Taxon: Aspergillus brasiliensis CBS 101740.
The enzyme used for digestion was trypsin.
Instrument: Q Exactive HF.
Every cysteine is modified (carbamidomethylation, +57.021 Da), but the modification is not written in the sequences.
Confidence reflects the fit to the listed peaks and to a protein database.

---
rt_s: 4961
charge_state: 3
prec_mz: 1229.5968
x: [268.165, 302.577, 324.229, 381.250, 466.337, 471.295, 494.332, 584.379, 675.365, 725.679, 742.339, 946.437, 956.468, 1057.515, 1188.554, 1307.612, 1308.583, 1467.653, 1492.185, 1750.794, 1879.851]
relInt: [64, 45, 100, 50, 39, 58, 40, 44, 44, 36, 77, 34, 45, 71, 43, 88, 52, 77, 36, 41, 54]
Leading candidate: GIPILFLSGTENM(ox)VFTAENTDISYTTLCNVHGR
Assignment confidence: fairly high
Theoretical neutral mass: 3685.7756 Da
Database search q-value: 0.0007
Protein match: Cholesterol oxidase (ASPBRDRAFT_204420, A0A1L9URA2)
Species: Aspergillus brasiliensis
Residues the ladder does not order: G1-P3, F6-A17, E18-I22, S23-Y24, T26-L27, C28-R33
Fragment assignments: b3 268.165; internal IPI 324.229; b4 381.250; a5 466.337; internal PILF 471.295; b5 494.332; internal PILFL 584.379; y6 742.339; y8 956.468; y9 1057.515; y11 1307.612; y16 1879.851